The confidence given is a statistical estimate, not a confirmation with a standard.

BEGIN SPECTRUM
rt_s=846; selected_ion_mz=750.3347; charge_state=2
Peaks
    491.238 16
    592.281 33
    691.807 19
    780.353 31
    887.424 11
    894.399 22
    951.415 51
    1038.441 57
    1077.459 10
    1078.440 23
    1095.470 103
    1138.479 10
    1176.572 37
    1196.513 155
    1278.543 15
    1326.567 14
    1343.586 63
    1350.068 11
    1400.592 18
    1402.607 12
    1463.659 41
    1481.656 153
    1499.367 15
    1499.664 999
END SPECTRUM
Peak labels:
491.238	y4
780.353	y7
894.399	y8
951.415	y9
1038.441	y10
1095.470	y11
1196.513	y12
1343.586	y13
1400.592	y14
1138.479	b12
1077.459	y11-H2O
1078.440	y11-NH3
1326.567	y13-NH3
691.807	y14-H2O^2
1499.664	prec
First choice: VGFTGSGNGMTESQK
Assignment confidence: 0.99
Chemical formula: C61H98N18O24S; Mass error: -11.6 ppm; Matched intensity: 83%; Backbone bonds with an ion: 10 of 14; Source protein: Tudor domain-containing protein (PDIGIT_LOCUS3296, A0A9W4XFX8); Protein's organism: Periconia digitata; Order not shown by the fragments: G9-T11, S13-K15

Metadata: The sample under study is from Periconia digitata. Sample details: strain: Y3 (CNCM I-4278); material: mycelium. Proteolysis was carried out with trypsin. Mass spectrometer: timsTOF Pro.